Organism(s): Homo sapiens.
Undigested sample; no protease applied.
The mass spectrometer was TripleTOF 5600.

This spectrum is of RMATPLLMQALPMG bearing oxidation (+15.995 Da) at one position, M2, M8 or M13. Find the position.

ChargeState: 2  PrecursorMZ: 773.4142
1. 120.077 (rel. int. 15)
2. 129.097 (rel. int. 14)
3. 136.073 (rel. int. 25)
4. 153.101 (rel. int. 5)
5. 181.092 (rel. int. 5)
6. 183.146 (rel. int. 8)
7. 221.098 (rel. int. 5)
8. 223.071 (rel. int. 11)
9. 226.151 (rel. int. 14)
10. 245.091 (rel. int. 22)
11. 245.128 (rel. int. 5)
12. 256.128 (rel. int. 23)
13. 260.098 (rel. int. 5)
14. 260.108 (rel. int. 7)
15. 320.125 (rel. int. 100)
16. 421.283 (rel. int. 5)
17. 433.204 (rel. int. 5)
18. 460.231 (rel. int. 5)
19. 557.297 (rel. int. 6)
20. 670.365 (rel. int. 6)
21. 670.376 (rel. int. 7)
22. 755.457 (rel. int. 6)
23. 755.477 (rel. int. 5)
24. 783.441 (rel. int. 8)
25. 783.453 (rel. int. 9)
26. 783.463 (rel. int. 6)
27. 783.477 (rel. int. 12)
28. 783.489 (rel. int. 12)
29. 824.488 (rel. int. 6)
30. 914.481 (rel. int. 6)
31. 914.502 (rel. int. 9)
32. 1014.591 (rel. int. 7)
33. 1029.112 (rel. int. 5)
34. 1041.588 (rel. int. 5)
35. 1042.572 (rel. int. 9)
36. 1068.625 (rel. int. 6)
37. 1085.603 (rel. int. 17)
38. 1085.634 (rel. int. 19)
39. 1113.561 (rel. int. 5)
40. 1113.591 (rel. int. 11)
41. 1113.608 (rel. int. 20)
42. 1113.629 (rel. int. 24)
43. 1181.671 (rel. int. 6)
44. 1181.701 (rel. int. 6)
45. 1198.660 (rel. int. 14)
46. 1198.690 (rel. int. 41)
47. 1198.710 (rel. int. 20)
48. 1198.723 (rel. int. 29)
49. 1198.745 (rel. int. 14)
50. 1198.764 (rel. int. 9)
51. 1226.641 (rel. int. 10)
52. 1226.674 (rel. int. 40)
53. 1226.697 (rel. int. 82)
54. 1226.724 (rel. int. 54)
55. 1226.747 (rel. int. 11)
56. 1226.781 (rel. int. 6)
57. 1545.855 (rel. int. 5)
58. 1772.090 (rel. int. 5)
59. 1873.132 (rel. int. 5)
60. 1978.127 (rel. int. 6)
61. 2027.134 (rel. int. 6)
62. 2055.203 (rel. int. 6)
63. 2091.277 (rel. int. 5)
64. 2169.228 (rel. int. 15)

The site is M13, that is, RMATPLLMQALPM[Oxidation]G. There is a fit between y3 at 320.125, b10 at 1113.591 and b11 at 1226.674 and M13, and none between y3 at 320.125, b10 at 1113.591 and b11 at 1226.674 and M8. Evidence: y3 at 320.125, b10 at 1113.591 and b11 at 1226.674. Fits M13. Does not fit M2.

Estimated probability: 0.99
Interpreted peaks:
y3: 320.13
a11: 1198.69
b11: 1226.67
y3-CH4SO: 256.13
a10: 1085.60
b10: 1113.59
y2: 223.07
b9: 1042.57
b8: 914.50
b7: 783.45
b6: 670.38
a7: 755.46
b5: 557.30
y4: 433.20
b4: 460.23